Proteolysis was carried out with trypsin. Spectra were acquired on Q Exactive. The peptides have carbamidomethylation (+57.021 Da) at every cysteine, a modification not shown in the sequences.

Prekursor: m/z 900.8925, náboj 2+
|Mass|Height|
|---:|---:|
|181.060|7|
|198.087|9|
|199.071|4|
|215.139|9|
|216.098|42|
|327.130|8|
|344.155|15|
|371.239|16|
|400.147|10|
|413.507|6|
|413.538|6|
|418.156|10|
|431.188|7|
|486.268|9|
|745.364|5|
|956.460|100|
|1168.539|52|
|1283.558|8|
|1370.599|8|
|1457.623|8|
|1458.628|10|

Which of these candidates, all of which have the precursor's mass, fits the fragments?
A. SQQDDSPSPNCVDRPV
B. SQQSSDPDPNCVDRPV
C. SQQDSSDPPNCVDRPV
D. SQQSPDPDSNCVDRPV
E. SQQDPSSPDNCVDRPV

Best fit: B

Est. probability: 0.99
Fragment matches: b2-18 (198.09); b2-17 (199.07); y2 (215.14); b2 (216.10); b3-17 (327.13); b3 (344.16); y3 (371.24); internal QSSD (418.16); b4 (431.19); y4 (486.27); y6 (745.36); y8 (956.46); y10 (1168.54); y11 (1283.56); y12 (1370.60); y13 (1457.62); y13 isotope (1458.63)